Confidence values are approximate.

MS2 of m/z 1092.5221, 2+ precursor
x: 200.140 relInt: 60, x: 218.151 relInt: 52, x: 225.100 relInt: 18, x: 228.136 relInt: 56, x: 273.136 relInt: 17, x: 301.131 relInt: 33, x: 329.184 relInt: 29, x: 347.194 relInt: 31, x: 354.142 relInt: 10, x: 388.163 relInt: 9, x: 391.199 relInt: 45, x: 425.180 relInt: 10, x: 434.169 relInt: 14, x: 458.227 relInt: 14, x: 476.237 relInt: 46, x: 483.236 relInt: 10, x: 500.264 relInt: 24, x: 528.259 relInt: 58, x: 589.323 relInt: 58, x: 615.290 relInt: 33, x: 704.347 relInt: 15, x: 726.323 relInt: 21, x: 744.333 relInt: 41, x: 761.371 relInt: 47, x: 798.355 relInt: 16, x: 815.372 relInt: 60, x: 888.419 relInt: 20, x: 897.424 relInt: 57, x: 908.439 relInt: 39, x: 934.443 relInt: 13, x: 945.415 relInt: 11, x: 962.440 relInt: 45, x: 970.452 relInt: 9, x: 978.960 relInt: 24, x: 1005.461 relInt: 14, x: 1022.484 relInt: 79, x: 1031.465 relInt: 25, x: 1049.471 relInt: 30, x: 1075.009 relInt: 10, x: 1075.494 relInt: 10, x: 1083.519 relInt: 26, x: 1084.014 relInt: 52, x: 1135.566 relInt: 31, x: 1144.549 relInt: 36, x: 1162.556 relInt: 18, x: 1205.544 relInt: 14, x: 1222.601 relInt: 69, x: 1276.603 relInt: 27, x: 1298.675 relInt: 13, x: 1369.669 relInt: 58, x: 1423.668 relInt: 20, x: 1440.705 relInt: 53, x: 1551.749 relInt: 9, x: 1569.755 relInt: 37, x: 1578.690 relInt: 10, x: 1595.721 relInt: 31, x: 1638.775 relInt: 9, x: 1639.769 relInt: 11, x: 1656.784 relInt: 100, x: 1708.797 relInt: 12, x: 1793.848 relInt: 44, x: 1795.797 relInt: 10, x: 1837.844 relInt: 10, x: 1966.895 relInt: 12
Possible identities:
#1 NLYHSEAFSINFGDIEEAK, secure, 99%
PTMs: none | Precursor error: +5.7 ppm | Explained intensity: 96% | Neutral mass: 2183.030 Da | Order not fixed by the main ion series: N1-L2, A18-K19
Fragment ions: [(200.14, "a2"), (218.15, "y2"), (225.10, "int. HS"), (228.14, "b2"), (273.14, "int. YH-CO"), (301.13, "int. YH"), (329.18, "y3-H2O"), (347.19, "y3"), (354.14, "int. HSE"), (388.16, "int. YHS"), (391.20, "b3"), (425.18, "int. HSEA"), (434.17, "int. NFGD"), (458.23, "y4-H2O"), (476.24, "y4"), (500.26, "a4"), (528.26, "b4"), (589.32, "y5"), (615.29, "b5"), (704.35, "y6"), (726.32, "b6-H2O"), (744.33, "b6"), (761.37, "y7"), (815.37, "b7"), (888.42, "y16-H2O++"), (897.42, "y16++"), (908.44, "y8"), (934.44, "a8"), (945.42, "b8-NH3"), (962.44, "b8"), (970.45, "y17-NH3++"), (978.96, "y17++"), (1005.46, "y9-NH3"), (1022.48, "y9"), (1031.47, "b9-H2O"), (1049.47, "b9"), (1083.52, "prec-H2O++"), (1084.01, "prec-NH3++"), (1135.57, "y10"), (1144.55, "b10-H2O"), (1162.56, "b10"), (1222.60, "y11"), (1276.60, "b11"), (1369.67, "y12"), (1423.67, "b12"), (1440.71, "y13"), (1551.75, "y14-H2O"), (1569.76, "y14"), (1578.69, "b14-NH3"), (1595.72, "b14"), (1638.78, "y15-H2O"), (1639.77, "y15-NH3"), (1656.78, "y15"), (1708.80, "b15"), (1793.85, "y16"), (1837.84, "b16"), (1966.90, "b17")]

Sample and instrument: The sample analysed here came from Equus caballus. Sample details: material: airway mucus from bronchoalveolar lavage fluid; extract: Alcian Blue precipitated mucus pellet, FASP tryptic digest. enzyme=trypsin. Instrument used: Q Exactive HF. Fragmentation used: HCD.